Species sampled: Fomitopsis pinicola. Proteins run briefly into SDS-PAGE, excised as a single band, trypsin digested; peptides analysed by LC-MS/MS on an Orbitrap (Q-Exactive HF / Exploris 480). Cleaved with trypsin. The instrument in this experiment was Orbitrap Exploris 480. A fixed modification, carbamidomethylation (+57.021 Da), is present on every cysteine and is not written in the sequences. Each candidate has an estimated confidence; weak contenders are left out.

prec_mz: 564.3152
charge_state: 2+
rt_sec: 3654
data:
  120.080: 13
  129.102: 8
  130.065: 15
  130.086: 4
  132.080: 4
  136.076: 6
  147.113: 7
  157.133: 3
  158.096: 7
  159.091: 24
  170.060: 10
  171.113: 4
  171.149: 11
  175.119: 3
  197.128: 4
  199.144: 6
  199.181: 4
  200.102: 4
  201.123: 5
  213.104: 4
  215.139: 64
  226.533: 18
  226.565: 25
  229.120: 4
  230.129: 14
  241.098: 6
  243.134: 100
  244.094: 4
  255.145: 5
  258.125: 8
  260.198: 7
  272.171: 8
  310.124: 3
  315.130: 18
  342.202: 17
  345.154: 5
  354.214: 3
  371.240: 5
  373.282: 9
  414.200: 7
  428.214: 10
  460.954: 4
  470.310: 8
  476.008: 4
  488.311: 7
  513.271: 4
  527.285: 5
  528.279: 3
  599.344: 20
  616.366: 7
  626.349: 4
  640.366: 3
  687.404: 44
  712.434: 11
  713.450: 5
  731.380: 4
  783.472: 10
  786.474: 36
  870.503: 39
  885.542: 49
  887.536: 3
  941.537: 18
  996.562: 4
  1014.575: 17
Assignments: y(1) at 175.119, y(2) at 272.171, y(3) at 371.240, y(4) at 470.310, y(5) at 599.344, y(6) at 712.434, y(7) at 783.472, y(8) at 870.503, y(9) at 941.537, b(2) at 258.125, b(3) at 345.154, y(2)-NH3 at 255.145, y(3)-NH3 at 354.214, a(2) at 230.129, int(LEV) at 342.202, imm. W at 159.091
Sequence: WASALEVVPR
P(correct): 99%
Elemental formula: C52H82N14O14 | Calculated monoisotopic mass: 1126.6135 Da | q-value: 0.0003 | Protein match: CCT-theta (FOMPIDRAFT_1143744, S8FW55) | Location: 453-462 | Neutral mass: 1126.616 Da | Stretches of unproven order: none